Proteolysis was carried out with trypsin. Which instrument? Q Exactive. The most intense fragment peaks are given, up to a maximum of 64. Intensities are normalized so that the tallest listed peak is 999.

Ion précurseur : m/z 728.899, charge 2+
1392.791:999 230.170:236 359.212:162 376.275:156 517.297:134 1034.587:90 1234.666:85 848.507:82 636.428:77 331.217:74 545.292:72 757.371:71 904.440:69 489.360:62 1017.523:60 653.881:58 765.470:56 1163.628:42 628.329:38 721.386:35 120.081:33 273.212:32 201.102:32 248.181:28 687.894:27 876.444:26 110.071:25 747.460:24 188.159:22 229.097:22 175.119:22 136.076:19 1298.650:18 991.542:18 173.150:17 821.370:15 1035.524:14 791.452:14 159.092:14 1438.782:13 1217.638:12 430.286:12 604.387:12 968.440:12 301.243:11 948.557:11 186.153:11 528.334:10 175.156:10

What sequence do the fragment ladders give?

Precursor m/z 728.899 at 2+ works out to 1455.783 Da neutral mass.

y ions: C-terminus first, starting mass water plus a proton (19.018):
y1 376.275: +357.257 = K(+229.16)
y2 489.360: +113.085 = L/I
y3 636.428: +147.068 = F
y4 765.470: +129.042 = E
MH+ exceeds the last y ion by 691.32, corresponding to a gap (residues unknown)

With a proton (1.007) as the starting point, the b ladder from the N-terminus reads:
b1 359.212: +358.205 = E with the terminal +229.16
b2 545.292: +186.080 = W
b4 821.370: +276.078 = a gap that could be E + M(+15.99)
b5 968.440: +147.070 = F
Between the last b ion and the whole peptide (MH+ - H2O): 470.34 = a gap that could be K(+229.16) + L/I

Between the cleavages of b 545.292 and y 765.470, by the precursor mass: 147.04 = M(+15.99)

We match the spectrum to [+229.1629]-EWM[+15.9949]EFLK[+229.1629], calculated mass 1455.784 Da. These steps cannot tell L from I.

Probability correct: 0.99
Peak annotations: 120.081 (Imm-F), 159.092 (Imm-W), 230.170 (intact tag), 331.217 (a1), 359.212 (b1), 376.275 (y1), 489.360 (y2), 517.297 (a2), 545.292 (b2), 628.329 (b3-CH4SO), 636.428 (y3), 747.460 (y4-H2O), 757.371 (b4-CH4SO), 765.470 (y4), 821.370 (b4), 848.507 (y5-CH4SO), 904.440 (b5-CH4SO), 968.440 (b5), 1017.523 (b6-CH4SO), 1034.587 (y6-CH4SO)